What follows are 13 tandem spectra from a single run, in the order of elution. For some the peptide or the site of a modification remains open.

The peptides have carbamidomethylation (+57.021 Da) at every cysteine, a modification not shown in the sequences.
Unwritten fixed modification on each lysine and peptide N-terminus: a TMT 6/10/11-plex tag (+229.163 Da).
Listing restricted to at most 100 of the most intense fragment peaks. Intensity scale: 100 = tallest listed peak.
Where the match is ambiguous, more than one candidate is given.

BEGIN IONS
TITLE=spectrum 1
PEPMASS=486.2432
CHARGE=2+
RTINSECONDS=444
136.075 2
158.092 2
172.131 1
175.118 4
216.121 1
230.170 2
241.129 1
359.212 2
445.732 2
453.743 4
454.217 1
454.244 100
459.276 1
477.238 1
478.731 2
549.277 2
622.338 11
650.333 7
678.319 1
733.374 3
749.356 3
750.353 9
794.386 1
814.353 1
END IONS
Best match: none found
Measured neutral mass: 970.472 Da

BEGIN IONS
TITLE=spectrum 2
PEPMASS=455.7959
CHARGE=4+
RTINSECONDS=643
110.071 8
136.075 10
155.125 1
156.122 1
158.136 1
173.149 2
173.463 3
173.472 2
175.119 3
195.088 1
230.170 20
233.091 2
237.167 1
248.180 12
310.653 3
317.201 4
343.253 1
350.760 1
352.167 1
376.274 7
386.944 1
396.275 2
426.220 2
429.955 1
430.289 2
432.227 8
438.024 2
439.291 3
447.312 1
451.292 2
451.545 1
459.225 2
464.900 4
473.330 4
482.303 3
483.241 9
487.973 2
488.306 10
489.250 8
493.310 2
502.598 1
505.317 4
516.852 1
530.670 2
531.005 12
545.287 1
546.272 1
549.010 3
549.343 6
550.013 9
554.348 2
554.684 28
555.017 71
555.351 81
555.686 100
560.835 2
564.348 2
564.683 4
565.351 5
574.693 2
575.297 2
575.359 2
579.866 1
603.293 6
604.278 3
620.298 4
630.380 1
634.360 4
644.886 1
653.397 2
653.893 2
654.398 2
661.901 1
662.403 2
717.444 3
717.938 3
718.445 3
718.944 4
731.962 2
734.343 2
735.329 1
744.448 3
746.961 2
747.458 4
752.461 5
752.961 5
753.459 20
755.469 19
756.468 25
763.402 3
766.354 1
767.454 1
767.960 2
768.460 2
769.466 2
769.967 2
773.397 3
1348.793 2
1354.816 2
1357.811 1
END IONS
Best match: LKKEEEK
Est. probability: 90%
Mods: only the fixed ones | Calculated mass: 1819.1590 Da | Measured neutral mass: 1819.154 Da | Order not shown by the fragments: none
Peak annotations: 230.170 = whole tag; 343.253 = b1; 350.760 = b2(2+); 376.274 = y1; 396.275 = b4(3+); 439.291 = b5(3+); 451.292 = parent-18(4+); 451.545 = parent-18(4+)+i; 482.303 = b6(3+); 493.310 = y6(3+); 505.317 = y2; 560.835 = y5(2+); 634.360 = y3; 763.402 = y4

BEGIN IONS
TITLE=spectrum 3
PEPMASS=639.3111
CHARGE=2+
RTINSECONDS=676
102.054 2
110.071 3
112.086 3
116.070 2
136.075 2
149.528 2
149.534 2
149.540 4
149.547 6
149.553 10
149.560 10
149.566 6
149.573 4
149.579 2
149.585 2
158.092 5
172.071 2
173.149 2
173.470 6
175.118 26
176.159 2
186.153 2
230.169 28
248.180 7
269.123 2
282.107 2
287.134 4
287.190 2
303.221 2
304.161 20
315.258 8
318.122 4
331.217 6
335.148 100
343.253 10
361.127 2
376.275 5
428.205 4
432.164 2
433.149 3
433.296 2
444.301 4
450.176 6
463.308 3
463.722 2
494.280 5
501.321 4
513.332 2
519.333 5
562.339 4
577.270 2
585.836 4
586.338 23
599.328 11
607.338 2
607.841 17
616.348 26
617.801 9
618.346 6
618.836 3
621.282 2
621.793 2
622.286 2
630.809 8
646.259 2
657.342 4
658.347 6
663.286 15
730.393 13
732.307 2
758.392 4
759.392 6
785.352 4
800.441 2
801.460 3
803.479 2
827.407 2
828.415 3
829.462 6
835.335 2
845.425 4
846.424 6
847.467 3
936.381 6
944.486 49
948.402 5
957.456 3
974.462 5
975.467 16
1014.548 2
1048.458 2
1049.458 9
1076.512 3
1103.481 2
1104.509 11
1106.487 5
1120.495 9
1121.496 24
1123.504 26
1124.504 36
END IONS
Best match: TYYTSEER
Est. probability: 90%
Mods: only the fixed ones | Calculated mass: 1276.6138 Da | Source protein: Trehalase (CTHT_0062430, G0SE50) | Protein positions: 41-48 | Measured neutral mass: 1276.608 Da | Order not shown by the fragments: none
Peak annotations: 102.054 = Imm-E; 112.086 = Imm-R-17; 136.075 = Imm-Y; 158.092 = y1-17; 175.118 = y1; 230.169 = whole tag; 287.134 = y2-17; 303.221 = a1; 304.161 = y2; 331.217 = b1; 494.280 = b2; 621.282 = y5; 657.342 = b3; 730.393 = a4; 758.392 = b4; 827.407 = b5-18; 845.425 = b5; 974.462 = b6

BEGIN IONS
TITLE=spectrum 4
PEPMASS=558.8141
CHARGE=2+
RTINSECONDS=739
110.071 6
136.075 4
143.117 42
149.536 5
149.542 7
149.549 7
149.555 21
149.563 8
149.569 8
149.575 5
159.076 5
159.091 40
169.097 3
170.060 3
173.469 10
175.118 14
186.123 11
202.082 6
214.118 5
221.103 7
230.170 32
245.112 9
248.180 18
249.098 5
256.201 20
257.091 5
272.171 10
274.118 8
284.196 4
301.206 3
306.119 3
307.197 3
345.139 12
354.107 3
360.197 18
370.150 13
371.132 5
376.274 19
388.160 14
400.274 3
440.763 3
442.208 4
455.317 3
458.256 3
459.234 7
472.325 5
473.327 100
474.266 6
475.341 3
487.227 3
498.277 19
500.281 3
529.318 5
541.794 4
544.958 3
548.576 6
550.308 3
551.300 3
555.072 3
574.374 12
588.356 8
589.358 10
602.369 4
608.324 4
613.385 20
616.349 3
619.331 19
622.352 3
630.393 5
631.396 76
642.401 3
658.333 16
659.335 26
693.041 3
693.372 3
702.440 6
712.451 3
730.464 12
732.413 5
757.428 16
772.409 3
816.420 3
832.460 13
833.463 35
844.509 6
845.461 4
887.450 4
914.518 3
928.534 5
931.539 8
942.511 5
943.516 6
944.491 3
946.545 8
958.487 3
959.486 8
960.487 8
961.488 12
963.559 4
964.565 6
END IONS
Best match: AVEIDGQR
Est. probability: 65%
Measured neutral mass: 1115.614 Da
Peak annotations: 175.118 = y1; 230.170 = whole tag; 301.206 = b1; 360.197 = y3; 400.274 = b2; 529.318 = b3; 642.401 = b4; 757.428 = b5; 816.420 = y7; 914.518 = a7; 942.511 = b7; 943.516 = b7+i

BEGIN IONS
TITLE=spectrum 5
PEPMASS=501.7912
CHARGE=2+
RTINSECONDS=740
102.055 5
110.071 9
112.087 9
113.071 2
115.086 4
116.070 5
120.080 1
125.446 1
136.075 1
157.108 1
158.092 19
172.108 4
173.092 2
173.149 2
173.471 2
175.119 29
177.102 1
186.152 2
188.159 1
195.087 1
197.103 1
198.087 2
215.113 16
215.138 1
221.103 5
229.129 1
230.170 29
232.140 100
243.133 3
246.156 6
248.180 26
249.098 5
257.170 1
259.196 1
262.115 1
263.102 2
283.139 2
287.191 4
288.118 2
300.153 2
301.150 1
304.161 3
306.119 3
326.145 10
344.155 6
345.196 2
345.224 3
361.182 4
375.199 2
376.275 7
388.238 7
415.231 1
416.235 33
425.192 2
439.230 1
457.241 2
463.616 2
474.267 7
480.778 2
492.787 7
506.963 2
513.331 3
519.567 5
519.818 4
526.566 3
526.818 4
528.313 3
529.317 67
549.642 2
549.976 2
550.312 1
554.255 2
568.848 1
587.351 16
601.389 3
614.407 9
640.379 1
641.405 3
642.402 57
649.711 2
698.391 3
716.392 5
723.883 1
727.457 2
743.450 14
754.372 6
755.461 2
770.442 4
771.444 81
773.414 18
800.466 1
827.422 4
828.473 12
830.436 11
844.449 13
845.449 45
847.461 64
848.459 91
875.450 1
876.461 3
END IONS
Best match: GEIIEGR
Est. probability: 90%
Mods: only the fixed ones | Calculated mass: 1001.5708 Da | Source protein: RRM domain-containing protein (CTHT_0062190, G0SE27) | Protein positions: 135-141 | Measured neutral mass: 1001.568 Da | Order not shown by the fragments: none
Peak annotations: 102.055 = Imm-E; 112.087 = Imm-R-17; 157.108 = y1-18; 158.092 = y1-17; 175.119 = y1; 215.113 = y2-17; 215.138 = internal-EI-28; 230.170 = whole tag; 232.140 = y2; 243.133 = internal-EI; 259.196 = a1; 287.191 = b1; 300.153 = internal-IEG; 344.155 = y3-17; 361.182 = y3; 388.238 = a2; 416.235 = b2; 457.241 = y4-17; 474.267 = y4; 492.787 = parent-18(2+); 529.317 = b3; 587.351 = y5; 614.407 = a4; 642.402 = b4; 716.392 = y6; 743.450 = a5; 771.444 = b5; 800.466 = a6; 828.473 = b6

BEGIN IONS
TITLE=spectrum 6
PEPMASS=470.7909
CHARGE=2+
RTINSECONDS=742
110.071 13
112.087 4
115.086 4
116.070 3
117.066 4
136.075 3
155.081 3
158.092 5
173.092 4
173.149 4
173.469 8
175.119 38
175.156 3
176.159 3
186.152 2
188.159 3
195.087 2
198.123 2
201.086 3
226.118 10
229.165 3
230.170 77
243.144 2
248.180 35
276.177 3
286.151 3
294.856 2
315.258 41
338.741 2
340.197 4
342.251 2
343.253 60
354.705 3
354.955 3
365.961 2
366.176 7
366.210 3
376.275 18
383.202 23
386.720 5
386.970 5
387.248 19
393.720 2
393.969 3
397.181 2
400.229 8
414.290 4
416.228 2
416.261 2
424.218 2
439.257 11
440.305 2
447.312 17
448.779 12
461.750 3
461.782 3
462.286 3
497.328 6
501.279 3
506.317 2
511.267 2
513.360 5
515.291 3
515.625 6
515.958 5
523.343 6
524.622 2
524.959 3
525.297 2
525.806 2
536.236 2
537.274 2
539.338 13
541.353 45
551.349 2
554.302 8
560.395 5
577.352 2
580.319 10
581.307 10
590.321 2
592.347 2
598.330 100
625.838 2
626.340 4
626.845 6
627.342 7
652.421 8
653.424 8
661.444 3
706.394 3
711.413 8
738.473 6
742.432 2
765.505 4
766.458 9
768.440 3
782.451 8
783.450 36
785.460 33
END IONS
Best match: no reliable match
Measured neutral mass: 939.567 Da

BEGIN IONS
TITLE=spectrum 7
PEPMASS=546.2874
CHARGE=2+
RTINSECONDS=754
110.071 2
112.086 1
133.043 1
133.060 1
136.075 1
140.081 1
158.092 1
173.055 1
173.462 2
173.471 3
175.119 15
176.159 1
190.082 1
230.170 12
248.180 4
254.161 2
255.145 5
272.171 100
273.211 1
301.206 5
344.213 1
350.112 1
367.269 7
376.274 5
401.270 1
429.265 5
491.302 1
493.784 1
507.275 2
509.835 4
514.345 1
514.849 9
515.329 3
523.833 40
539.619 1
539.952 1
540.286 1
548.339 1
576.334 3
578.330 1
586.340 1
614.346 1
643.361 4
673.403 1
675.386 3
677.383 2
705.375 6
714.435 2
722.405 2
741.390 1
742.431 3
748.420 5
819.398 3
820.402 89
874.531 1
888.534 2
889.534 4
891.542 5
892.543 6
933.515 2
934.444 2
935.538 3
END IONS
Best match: AQFEDPR
Est. probability: 85%
Mods: only the fixed ones | Calculated mass: 1090.5610 Da | Source protein: Uncharacterized protein (CTHT_0065330, G0SG77) | Protein positions: 218-224 | Measured neutral mass: 1090.560 Da | Order not shown by the fragments: none
Peak annotations: 112.086 = Imm-R-17; 158.092 = y1-17; 175.119 = y1; 230.170 = whole tag; 254.161 = y2-18; 255.145 = y2-17; 272.171 = y2; 273.211 = a1; 301.206 = b1; 401.270 = a2; 429.265 = b2; 548.339 = a3; 576.334 = b3; 677.383 = a4; 705.375 = b4; 820.402 = b5

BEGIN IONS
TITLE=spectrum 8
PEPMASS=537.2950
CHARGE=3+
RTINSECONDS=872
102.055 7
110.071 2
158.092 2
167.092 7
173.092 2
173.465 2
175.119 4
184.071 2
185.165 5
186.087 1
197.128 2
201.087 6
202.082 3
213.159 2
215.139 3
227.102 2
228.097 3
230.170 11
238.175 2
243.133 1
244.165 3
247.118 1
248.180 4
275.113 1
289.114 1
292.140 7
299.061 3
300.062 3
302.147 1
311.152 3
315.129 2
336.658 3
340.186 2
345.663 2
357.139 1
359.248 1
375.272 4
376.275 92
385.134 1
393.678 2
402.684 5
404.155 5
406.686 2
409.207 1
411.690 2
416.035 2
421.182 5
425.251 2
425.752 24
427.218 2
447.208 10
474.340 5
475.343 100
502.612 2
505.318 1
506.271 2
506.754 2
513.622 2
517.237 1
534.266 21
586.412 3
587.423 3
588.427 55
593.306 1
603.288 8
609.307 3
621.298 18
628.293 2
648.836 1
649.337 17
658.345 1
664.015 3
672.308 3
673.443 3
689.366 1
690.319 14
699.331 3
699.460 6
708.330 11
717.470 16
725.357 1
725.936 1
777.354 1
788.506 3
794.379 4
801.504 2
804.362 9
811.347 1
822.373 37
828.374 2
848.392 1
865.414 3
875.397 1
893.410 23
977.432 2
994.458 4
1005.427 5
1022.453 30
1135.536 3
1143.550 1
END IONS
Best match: unidentified
Measured neutral mass: 1608.863 Da

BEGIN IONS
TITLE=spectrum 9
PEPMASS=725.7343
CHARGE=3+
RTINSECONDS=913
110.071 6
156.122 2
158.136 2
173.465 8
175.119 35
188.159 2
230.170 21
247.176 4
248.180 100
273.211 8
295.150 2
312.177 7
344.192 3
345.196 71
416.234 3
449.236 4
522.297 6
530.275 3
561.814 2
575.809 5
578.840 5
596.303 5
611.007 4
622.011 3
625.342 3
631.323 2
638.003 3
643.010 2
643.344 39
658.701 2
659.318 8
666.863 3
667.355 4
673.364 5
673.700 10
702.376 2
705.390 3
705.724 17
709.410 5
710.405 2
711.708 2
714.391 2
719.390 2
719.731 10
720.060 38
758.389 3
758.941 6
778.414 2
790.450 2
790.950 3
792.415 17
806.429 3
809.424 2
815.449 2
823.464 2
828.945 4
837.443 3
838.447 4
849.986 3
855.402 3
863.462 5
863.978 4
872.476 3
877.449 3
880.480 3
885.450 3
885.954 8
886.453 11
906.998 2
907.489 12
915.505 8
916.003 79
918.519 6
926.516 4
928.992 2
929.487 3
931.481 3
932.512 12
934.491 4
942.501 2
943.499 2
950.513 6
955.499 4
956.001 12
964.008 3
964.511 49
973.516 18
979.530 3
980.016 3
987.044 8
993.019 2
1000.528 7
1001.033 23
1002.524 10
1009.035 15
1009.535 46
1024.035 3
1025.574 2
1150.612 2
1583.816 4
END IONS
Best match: no reliable match
Measured neutral mass: 2174.181 Da

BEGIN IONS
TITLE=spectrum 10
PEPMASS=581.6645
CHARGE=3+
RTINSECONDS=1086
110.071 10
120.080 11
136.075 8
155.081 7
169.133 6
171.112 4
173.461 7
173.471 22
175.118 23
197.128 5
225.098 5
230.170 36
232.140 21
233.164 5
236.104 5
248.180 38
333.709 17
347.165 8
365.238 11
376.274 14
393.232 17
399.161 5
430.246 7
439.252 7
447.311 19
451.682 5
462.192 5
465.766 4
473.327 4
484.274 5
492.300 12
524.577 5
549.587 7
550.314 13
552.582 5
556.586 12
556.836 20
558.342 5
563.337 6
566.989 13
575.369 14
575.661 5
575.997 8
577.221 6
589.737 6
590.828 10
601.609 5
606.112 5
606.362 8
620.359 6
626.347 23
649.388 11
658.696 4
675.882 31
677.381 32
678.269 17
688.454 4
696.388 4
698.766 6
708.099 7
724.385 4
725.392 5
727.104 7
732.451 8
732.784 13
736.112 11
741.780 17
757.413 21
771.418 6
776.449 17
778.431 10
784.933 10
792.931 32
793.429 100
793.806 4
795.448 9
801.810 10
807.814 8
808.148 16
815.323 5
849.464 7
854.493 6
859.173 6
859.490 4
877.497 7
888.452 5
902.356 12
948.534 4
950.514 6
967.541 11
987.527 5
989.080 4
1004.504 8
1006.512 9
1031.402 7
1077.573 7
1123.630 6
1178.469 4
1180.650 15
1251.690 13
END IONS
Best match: unknown
Measured neutral mass: 1741.972 Da

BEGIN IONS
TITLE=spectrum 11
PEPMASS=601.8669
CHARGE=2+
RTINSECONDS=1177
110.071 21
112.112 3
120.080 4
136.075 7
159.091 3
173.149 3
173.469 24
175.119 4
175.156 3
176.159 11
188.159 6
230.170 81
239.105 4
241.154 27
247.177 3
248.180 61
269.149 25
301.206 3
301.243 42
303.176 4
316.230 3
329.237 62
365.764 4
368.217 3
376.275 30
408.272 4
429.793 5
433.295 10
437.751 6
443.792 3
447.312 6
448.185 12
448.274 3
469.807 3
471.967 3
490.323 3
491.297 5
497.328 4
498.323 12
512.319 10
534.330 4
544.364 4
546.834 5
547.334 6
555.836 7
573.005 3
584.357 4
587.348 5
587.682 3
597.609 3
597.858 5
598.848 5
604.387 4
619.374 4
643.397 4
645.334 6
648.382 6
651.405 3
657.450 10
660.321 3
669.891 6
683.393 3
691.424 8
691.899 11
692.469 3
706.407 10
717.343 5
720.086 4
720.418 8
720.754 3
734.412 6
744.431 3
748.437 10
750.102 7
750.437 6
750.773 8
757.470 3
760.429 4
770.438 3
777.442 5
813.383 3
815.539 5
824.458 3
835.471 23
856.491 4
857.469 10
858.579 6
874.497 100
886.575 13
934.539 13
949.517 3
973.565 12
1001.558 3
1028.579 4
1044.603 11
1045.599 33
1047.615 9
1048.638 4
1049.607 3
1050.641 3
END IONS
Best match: no confident match
Measured neutral mass: 1201.719 Da

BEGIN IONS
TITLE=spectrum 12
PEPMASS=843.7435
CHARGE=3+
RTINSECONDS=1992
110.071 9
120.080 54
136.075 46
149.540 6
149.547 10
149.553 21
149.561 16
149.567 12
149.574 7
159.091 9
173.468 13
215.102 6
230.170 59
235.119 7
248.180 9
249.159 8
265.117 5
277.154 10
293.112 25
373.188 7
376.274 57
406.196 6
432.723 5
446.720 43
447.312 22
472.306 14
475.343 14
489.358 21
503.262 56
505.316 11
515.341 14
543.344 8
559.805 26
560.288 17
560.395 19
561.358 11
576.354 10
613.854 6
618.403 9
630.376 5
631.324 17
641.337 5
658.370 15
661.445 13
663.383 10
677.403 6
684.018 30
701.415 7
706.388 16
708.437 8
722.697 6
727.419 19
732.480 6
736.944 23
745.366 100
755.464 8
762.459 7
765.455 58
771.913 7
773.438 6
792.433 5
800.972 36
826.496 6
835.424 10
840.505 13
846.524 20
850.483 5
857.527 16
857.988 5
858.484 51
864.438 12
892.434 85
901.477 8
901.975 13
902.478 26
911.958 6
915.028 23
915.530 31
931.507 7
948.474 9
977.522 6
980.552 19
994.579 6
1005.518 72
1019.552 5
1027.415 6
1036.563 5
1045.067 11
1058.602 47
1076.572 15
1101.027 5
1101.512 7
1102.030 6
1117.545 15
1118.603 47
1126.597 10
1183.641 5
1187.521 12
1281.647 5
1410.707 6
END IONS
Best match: VVWSWDDYLDDNDTEAK
Est. probability: 75%
Measured neutral mass: 2528.209 Da
Peak annotations: 136.075 = Imm-Y; 159.091 = Imm-W; 230.170 = whole tag; 376.274 = y1; 447.312 = y2; 576.354 = y3; 677.403 = y4; 701.415 = b4; 792.433 = y5; 1117.545 = b7

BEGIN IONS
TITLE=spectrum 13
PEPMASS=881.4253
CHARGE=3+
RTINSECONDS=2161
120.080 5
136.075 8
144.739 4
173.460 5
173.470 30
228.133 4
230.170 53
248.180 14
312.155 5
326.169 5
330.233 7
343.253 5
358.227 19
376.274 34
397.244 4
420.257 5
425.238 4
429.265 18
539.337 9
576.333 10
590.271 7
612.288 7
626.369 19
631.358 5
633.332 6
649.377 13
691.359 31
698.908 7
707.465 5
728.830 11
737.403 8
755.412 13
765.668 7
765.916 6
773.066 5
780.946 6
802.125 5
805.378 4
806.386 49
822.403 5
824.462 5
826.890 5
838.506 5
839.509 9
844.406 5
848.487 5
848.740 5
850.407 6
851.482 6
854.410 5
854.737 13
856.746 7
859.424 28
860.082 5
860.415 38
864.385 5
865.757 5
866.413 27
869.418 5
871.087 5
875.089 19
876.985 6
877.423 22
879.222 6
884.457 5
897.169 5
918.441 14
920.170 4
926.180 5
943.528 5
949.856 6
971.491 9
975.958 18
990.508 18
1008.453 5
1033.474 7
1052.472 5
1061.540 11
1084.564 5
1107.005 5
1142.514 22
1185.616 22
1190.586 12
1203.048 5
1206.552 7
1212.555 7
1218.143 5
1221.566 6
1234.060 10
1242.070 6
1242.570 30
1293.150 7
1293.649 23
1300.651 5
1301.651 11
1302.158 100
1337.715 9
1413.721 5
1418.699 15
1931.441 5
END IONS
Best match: unassigned
Measured neutral mass: 2641.254 Da

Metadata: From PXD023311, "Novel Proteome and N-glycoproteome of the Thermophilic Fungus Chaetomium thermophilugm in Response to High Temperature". The sample under study is from Thermochaetoides thermophila. The sample: strain: CGMCC 3.17990; material: mycelium; medium: CCM medium; time: 3 days growth; temperature: 30, 50 and 55 °C mixed in one TMT set; fraction: 5. Proteolysis was carried out with trypsin. Mass spectrometer: Q Exactive Plus. Fragmentation method: HCD.